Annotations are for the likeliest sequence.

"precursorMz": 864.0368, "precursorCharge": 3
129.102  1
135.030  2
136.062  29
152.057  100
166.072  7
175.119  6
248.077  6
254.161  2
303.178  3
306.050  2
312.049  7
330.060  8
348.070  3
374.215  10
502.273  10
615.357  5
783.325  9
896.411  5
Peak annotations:
175.119	y1 +R
303.178	y2 +Q
374.215	y3 +A
502.273	y4 +Q
615.357	y5 +L
254.161	b2 +RP
783.325	b7
896.411	b8 +L
Peptide call: RPSPDDDLTDEDNDDM(ox)QLQAQR (0.90)
Mods: oxidation on M16 | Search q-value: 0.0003 | Protein match: E3 ubiquitin-protein ligase NEDD4 (Nedd4, P46935) | Position in protein: 279-300

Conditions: The sample was obtained from Mus musculus. The study asks how doxorubicin-induced reprogramming of tumour endothelial cells alters angiocrine signalling and promotes chemoresistance in the MMTV-PyMT mouse breast cancer model. For phosphoproteomics, MMTV-PyMT tumour-derived cancer cells were primed with conditioned media from tumour endothelial cells treated with vehicle or doxorubicin, then treated with vehicle (PBS) or doxorubicin for 45 minutes or 2 days. Enzymatic digestion was performed using trypsin. Source instrument: Q Exactive.